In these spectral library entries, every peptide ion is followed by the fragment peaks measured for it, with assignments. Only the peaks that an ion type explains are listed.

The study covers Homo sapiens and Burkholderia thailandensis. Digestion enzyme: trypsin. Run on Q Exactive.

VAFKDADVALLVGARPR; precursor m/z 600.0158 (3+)
120.081 44% imm(F)
143.118 19% a2
171.113 23% b2
175.119 4% y1
185.165 16% int(LV-CO)
213.160 8% int(LV)
255.148 5% y2-NH3
272.174 17% y2
276.171 14% int(FK)
302.099 3% int(DAD)
318.182 4% b3
328.204 4% y6++
391.198 4% int(FKD)
476.807 4% y9++
494.291 21% y14+++
494.625 21% y14+++ 13C
526.340 21% y10++
539.305 10% y5-NH3
543.315 26% y15+++
543.648 34% y15+++ 13C
556.331 8% y5
566.994 24% y16+++
567.328 31% y16+++ 13C
583.855 8% y11++
584.356 11% y11++ 13C
619.372 35% y12++
638.375 7% y6-NH3
655.400 9% y6
676.886 100% y13++
732.424 3% y14-NH3++
740.933 41% y14++
741.434 42% y14++ 13C
747.364 3% b7
751.456 4% y7-NH3
768.485 4% y7
814.468 36% y15++
814.968 43% y15++ 13C
849.988 8% y16++
1030.558 3% b10
Confidence in the match: secure